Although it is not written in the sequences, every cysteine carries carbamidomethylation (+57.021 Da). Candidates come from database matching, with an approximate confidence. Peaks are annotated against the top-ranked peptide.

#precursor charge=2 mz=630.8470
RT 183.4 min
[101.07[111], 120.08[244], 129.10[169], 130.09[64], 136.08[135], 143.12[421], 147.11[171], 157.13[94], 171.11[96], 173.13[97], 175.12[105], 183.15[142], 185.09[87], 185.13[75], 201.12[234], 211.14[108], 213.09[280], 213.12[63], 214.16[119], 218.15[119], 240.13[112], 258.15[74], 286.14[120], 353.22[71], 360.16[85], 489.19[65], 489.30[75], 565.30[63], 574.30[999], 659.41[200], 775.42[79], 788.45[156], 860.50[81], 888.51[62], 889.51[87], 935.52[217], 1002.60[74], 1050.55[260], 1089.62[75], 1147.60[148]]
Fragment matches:
147.11,y1
218.15,y2
489.30,y5
659.41,y7
788.45,y8
935.52,y9
1050.55,y10
1147.60,y11
574.30,y11^2
211.14,b2
129.10,y1-H2O
130.09,y1-NH3
201.12,y2-NH3
565.30,y11-H2O^2
183.15,a2
143.12,internal GL-CO
157.13,internal AL-CO
171.11,internal GL
185.09,internal PD-CO
185.13,internal AL
213.09,internal PD
240.13,internal GLS-H2O
258.15,internal GLS
360.16,internal PDF
120.08,immonium F
ID: IPDFEGLSALAK (prob. 99%)
PTMs: none
Matched intensity: 78%
Bonds covered: 8 of 11
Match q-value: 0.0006
Observed mass: 1259.679 Da
Termini: one end was not made by the enzyme

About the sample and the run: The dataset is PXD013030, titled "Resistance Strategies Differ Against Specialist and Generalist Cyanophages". Peptides were generated by digestion with trypsin. MS2 spectra: HCD, acquired on Q Exactive.